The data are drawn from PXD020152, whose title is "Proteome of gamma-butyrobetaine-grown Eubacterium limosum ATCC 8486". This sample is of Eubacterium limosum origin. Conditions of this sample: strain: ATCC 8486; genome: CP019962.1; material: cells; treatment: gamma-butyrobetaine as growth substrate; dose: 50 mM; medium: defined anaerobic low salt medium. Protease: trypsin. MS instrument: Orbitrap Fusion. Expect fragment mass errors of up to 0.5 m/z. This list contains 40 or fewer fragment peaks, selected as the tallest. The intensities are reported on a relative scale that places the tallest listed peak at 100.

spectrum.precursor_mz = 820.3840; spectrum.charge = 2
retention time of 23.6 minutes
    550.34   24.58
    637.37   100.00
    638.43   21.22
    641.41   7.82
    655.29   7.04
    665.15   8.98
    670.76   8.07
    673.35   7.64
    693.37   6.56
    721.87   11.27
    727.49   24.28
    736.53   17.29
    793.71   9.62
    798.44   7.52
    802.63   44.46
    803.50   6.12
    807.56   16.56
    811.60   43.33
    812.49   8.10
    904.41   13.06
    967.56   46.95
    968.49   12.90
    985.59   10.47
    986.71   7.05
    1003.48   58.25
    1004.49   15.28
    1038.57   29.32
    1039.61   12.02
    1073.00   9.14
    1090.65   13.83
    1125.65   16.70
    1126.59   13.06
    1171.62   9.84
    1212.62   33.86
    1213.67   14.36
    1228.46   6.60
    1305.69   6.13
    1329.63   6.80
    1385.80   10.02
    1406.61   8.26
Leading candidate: DALQSSAC(+57.02)AVSSQTSK - 99%
Modifications: carbamidomethylation on C8; Chemical formula: C64H110N20O28S; From protein: Flavoprotein (B2M23_06175, A0AAC9QT21); Residues: 206-221; Taxon: Eubacterium limosum; Order taken from the database: D1-A2, L3-Q4, S12-Q13, S15-K16
Peak labels:
y5 550.34
y6 637.37
y7 736.53
y8 807.56
y9 967.56
y10 1038.57
y11 1125.65
y12 1212.62
y14(2+) 727.49
b7 673.35
b9 904.41
b10 1003.48
b11 1090.65
b13 1305.69
b14 1406.61
b7-H2O 655.29
b10-H2O 985.59
parent-H2O(2+) 811.60
y6 M+1 638.43
y9 M+1 968.49
b10-H2O M+1 986.71
b10 M+1 1004.49
y10 M+1 1039.61
y11 M+1 1126.59
y12 M+1 1213.67